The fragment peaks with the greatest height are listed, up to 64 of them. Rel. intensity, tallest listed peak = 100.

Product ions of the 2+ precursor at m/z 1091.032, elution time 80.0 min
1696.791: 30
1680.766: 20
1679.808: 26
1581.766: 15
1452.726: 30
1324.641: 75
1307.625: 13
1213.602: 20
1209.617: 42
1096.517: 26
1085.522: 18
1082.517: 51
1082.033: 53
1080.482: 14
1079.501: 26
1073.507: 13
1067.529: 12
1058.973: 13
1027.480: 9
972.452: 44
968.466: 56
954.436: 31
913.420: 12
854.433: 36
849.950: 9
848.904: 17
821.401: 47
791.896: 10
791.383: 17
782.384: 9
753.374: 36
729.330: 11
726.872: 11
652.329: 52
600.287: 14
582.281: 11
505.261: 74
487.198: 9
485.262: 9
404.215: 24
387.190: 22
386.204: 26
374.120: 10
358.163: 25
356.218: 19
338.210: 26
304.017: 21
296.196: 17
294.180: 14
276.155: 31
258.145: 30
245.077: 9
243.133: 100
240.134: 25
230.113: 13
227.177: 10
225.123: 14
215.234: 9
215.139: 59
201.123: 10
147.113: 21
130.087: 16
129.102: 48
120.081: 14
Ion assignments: y1+ = 147.113 | y2+ = 276.155 | y3+ = 404.215 | y4+ = 505.261 | y5+ = 652.329 | y6+ = 753.374 | y7+ = 854.433 | y8+ = 968.466 | y9+ = 1096.517 | y10+ = 1209.617 | y11+ = 1324.641 | y12+ = 1452.726 | y12++ = 726.872 | y13+ = 1581.766 | y13++ = 791.383 | y14+ = 1696.791 | y14++ = 848.904 | y15++ = 913.420 | b2+ = 243.133 | b3+ = 356.218 | b4+ = 485.262 | b5+ = 600.287 | b6+ = 729.330 | b8+ = 972.452 | b9+ = 1085.522 | b10+ = 1213.602 | y1-H2O+ = 129.102 | y1-NH3+ = 130.087 | y2-H2O+ = 258.145 | y3-H2O+ = 386.204 | y3-NH3+ = 387.190 | y9-NH3+ = 1079.501 | y11-NH3+ = 1307.625 | y13-H2O++ = 782.384 | y14-NH3+ = 1679.808 | b2-H2O+ = 225.123 | b3-H2O+ = 338.210 | b5-H2O+ = 582.281 | b8-H2O+ = 954.436 | b9-H2O+ = 1067.529 | a2+ = 215.139 | parent-H2O++ = 1082.033 | parent-NH3++ = 1082.517 | LL internal = 227.177 | TQ internal = 230.113 | ED internal = 245.077 | LED internal = 358.163 | EDE internal = 374.120 | immonium F = 120.081
Putative peptide: ELLEDEKDLQNTTFTQEK
Probability: 99%
PTMs: none
Formula: C93H149N23O37
Theoretical neutral mass: 2180.0485 Da
Intensity explained: 85%
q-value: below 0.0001
Protein match: Type VI secretion protein, VC_A0114 family (HCBAA847_1601, A0AAI8QGN0)
Residues: 147-164
Organism: Helicobacter cinaedi
Precursor neutral mass: 2180.049 Da
Residues whose order the peaks leave open: E1-L2

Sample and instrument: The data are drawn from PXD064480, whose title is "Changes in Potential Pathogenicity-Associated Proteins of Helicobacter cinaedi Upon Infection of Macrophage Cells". The sample is from Helicobacter cinaedi CCUG 18818 = ATCC BAA-847. Sample conditions: strain: ATCC BAA-847. Protease: trypsin. The mass spectrometer used for acquisition was Q Exactive HF.